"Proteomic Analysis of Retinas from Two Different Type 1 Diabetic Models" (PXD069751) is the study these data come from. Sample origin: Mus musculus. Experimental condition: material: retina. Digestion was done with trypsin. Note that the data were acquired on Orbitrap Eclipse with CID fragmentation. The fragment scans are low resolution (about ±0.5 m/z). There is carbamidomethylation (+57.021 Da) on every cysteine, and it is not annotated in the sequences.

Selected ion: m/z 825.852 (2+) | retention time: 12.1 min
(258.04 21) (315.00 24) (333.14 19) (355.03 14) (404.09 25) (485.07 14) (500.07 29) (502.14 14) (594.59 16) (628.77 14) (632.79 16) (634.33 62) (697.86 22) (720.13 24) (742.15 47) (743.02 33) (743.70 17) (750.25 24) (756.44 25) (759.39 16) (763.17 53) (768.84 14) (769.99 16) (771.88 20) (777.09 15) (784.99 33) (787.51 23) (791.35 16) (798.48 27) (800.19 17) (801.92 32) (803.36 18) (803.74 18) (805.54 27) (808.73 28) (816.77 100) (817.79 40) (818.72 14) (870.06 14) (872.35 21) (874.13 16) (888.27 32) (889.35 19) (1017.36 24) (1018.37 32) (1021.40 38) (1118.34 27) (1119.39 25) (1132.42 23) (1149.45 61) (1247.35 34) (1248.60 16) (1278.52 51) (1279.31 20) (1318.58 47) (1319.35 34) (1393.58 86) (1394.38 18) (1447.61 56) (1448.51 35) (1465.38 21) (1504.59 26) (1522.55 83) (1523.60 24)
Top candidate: KEDEQEEETEAEGK
Confidence: 99%
Mods: none | Chemical formula: C65H103N17O33 | Monoisotopic mass: 1649.6904 Da | Share of listed intensity explained: 56% | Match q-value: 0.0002 | From protein: Sodium/potassium/calcium exchanger 1 (Slc24a1, Q91WD8) | Protein positions: 749-762 | Protein's organism: Mus musculus | Precursor neutral mass: 1649.689 Da | Order not fixed by the main ion series: none
Fragment assignments:
b2 258.04
y3 333.14
b3-H2O 355.03
y4 404.09
b4-NH3 485.07
b4 502.14
y6 634.33
b6-NH3 742.15
b6 759.39
y7 763.17
p-H2O++ 816.77
b7 888.27
b7 isotope 889.35
b8 1017.36
y9 1021.40
b9 1118.34
y10-NH3 1132.42
y10 1149.45
b10 1247.35
y11 1278.52
b11 1318.58
y12 1393.58
b12 1447.61
b12 isotope 1448.51
b13 1504.59
y13 1522.55
y13 isotope 1523.60